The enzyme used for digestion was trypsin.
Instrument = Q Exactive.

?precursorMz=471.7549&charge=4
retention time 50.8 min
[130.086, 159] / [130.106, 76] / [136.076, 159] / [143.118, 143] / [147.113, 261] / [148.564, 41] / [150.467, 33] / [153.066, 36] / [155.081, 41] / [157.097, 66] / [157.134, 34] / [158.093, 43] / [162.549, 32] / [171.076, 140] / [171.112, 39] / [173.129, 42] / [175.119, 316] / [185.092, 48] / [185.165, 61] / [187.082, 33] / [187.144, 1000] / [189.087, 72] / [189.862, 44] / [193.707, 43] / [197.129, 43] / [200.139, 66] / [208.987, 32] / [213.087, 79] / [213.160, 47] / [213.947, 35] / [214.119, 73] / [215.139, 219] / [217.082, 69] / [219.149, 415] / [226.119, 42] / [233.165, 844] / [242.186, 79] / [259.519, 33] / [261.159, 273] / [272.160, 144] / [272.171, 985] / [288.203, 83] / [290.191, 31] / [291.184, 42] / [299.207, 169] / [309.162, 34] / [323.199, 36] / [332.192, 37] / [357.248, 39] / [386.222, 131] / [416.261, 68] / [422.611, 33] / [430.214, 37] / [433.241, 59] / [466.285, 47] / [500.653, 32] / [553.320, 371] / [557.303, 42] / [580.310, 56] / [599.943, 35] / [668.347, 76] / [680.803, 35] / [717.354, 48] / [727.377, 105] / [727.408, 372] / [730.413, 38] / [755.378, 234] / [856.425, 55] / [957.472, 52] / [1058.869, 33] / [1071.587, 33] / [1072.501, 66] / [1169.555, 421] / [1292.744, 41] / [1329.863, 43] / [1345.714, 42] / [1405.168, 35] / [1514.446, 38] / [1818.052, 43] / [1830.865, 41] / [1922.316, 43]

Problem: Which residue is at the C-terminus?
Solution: R = arginine.

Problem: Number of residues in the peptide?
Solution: 17 amino acid residues.

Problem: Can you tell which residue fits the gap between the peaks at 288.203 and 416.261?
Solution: The peaks are 128.058 apart, matching glutamine (Q) with residue mass 128.059.

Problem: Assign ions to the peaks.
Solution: 158.093 y1-17 | 175.119 y1 | 214.119 int. VGG | 233.165 a2 | 261.159 b2 | 288.203 y2 | 299.207 int. GLK | 416.261 y3 | 553.320 y4 | 668.347 y5 | 755.378 y6 | 856.425 y7 | 957.472 y8 | 1072.501 y9 | 1169.555 y10

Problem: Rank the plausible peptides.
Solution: IFVGGLKPDTTSDHQIR
Confidence in the match: 0.99